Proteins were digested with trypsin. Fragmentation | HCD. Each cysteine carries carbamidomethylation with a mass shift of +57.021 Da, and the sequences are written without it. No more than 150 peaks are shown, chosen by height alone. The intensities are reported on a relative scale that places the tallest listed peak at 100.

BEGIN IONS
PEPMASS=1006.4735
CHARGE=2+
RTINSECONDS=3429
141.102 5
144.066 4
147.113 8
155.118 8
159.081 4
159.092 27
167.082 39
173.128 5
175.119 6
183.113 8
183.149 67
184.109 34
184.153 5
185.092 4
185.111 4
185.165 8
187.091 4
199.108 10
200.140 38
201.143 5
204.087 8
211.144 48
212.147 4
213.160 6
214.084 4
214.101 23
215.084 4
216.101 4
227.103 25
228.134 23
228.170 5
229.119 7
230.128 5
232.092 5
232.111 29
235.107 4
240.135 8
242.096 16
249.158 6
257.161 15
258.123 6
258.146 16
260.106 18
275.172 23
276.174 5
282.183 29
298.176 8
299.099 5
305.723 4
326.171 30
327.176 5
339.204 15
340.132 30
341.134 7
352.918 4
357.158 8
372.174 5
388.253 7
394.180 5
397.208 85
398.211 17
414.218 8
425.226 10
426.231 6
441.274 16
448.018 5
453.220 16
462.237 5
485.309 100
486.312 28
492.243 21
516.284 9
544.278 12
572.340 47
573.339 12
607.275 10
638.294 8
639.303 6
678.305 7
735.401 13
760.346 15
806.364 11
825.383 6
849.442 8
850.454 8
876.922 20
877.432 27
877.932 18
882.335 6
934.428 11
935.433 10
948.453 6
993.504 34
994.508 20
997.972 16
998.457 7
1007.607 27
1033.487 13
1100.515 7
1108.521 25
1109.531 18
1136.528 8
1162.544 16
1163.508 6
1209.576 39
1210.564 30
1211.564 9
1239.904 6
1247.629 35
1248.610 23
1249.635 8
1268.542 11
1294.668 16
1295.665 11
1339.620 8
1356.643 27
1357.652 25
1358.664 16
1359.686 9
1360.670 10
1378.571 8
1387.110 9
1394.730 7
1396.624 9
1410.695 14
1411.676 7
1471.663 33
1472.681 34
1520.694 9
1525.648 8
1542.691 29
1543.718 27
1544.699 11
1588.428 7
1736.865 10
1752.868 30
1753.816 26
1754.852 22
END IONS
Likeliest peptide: QMPLADFTDGSNYSPIQK (confident, 99%)
Precursor mass error: -1.6 ppm
Share of listed intensity explained: 44%
Bonds covered: 15 of 17
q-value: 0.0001
Measured neutral mass: 2010.932 Da
Peaks accounted for: 147.113: y1 +K, 275.172: y2 +Q, 388.253: y3 +I, 485.309: y4 +P, 572.340: y5 +S, 735.401: y6 +Y, 849.442: y7 +N, 993.504: y9 +GS, 1108.521: y10 +D, 1209.576: y11 +T, 1356.643: y12 +F, 1471.663: y13 +D, 1542.691: y14 +A, 1752.868: y16 +PL, 876.922: y16²⁺, 260.106: b2 +QM, 357.158: b3 +P, 1163.508: b11, 257.161: y2-H2O, 258.146: y2-NH3, 1339.620: y12-NH3, 242.096: b2-H2O, 340.132: b3-NH3, 453.220: b4-NH3, 638.294: b6-H2O, 232.111: a2, 997.972: precursor-NH3²⁺, 282.183: PLA internal, 298.176: SPI internal, 339.204: PIQ internal, 397.208: PLAD internal, 426.231: SPIQ internal, 544.278: PLADF internal, 276.174: y2 iso1, 341.134: b3-NH3 iso1, 398.211: PLAD internal iso1, 486.312: y4 iso1, 573.339: y5 iso1, 639.303: b6-H2O iso1, 994.508: y9 iso1, 1109.531: y10 iso1, 1357.652: y12 iso1, 1358.664: y12 iso2
Another precursor seems to contribute: NIWANFTEEQHQEEVEVQQADTSER, 3+, precursor 1006.46. Ions: 175.119: y1, 228.134: b2, 492.243: y4, 678.305: y6, 806.364: y7, 934.428: y8, 1033.487: y9